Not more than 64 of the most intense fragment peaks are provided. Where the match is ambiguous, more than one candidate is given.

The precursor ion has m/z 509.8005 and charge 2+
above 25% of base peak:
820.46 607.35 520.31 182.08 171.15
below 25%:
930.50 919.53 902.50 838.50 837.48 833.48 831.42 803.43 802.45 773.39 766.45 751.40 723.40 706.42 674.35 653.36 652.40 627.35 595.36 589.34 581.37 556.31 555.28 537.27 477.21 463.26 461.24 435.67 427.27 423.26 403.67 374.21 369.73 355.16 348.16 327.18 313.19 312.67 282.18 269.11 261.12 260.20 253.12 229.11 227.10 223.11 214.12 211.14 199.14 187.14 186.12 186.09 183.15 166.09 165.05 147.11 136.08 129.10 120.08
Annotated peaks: y1 147.11, y2 260.20, y3 423.26, y4 520.31, y5 607.35, y6 706.42, y7 820.46, y8 919.53, b2 199.14, b3 313.19, y1-H2O 129.10, y5-H2O 589.34, y7-H2O 802.45, y7-NH3 803.43, y8-NH3 902.50, a2 171.15, int VN-CO 186.12, int VN 214.12, int PY 261.12, int SPY 348.16, int PYL 374.21, int SPYL 461.24, imm. Y 136.08
Candidate sequences:
#1 VVNVSPYLK - confident, 99%
Molecular formula: C48H79N11O13
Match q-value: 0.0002
From protein: Protein HID1 (HID1, Q8IV36)
Species: Homo sapiens
Observed mass: 1017.586 Da
Order not shown by the fragments: none

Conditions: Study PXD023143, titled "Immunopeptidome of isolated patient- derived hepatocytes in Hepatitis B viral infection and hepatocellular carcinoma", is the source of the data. Organism(s): Homo sapiens. Conditions of this sample: extract: HLA-I bound peptides (immunoprecipitation). Which protease was used? None; the peptides were measured undigested. Peptides were fragmented with HCD and the spectra were recorded on Orbitrap Fusion Lumos.